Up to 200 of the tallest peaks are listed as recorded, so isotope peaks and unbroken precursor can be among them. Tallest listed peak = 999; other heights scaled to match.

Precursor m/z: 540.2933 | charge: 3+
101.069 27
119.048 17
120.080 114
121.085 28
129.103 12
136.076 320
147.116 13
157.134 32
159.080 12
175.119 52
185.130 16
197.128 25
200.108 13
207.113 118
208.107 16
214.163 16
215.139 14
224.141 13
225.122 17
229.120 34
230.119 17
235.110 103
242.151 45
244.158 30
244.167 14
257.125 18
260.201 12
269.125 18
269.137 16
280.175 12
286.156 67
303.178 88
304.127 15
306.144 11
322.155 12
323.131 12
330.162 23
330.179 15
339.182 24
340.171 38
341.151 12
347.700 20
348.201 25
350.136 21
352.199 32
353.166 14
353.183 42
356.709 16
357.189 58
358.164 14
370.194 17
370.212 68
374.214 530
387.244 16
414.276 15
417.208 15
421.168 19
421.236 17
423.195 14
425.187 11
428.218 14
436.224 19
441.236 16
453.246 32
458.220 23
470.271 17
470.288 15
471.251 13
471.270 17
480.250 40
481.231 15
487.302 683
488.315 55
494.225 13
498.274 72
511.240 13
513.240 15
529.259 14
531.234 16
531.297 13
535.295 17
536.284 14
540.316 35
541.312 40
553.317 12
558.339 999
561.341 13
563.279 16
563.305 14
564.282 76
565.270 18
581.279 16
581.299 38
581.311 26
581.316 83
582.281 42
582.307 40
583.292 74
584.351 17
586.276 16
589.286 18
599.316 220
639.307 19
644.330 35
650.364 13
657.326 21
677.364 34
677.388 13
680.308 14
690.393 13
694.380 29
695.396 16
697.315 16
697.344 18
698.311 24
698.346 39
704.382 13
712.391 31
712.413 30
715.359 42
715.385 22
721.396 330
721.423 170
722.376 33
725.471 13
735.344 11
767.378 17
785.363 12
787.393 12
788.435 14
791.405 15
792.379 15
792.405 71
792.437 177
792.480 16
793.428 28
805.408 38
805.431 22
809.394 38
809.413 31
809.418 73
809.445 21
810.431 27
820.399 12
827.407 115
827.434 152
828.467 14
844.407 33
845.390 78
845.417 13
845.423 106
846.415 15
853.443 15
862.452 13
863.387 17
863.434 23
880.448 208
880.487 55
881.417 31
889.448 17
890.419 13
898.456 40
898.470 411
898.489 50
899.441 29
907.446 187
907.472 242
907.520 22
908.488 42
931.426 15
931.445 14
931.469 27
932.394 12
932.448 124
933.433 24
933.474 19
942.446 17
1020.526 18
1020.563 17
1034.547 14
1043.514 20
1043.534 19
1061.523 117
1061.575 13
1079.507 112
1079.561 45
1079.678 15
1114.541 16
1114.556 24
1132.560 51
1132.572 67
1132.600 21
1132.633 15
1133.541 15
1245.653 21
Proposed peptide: QLQQTLDAYALAQR - 99%
Calculated monoisotopic mass: 1617.8475 Da; Matched intensity: 55%; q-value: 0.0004; Measured neutral mass: 1617.858 Da
Annotated peaks: y5 = 558.339, y4 = 487.302, y3 = 374.214, y6 = 721.396, immonium Y = 136.076, y8 = 907.472, b5 = 599.316, b8-H2O = 880.448, y7 = 792.437, b7 = 827.434, int. AY-CO = 207.113, b9 = 1061.523, int. AY = 235.110, y2 = 303.178, b4 = 498.274, b3 = 370.212, y2-NH3 = 286.156, y3-NH3 = 357.189, y1 = 175.119, b10 = 1132.560, b2 = 242.151, b5-NH3 = 582.281, b3-NH3 = 353.183, b8 = 898.456, b4-H2O = 480.250, b5-H2O = 581.299, int. LD = 229.120, int. AL-CO = 157.134, b3-H2O = 352.199, b7-H2O = 809.413, b6 = 712.391, y4^2+ = 244.158, b6-H2O = 694.380, a1 = 101.069, int. TL-H2O = 197.128, b10-H2O = 1114.556, b11 = 1245.653, int. DAY = 350.136, b9-H2O = 1043.514, int. QQ = 257.125, y8-H2O = 889.448, b2-NH3 = 225.122, y4-NH3 = 470.271, y9 = 1020.563, int. AL = 185.130, int. TL = 215.139, y6-NH3 = 704.382, b2-H2O = 224.141, int. AYA = 306.144

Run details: The sample material stems from Strongyloides stercoralis. Conditions of this sample: material: infective third-stage larvae (iL3); time: 3 days agar plate culture; extract: RapiGest SF in TEAB lysate, tryptic digest. Enzyme: trypsin. These spectra were measured on TripleTOF 5600.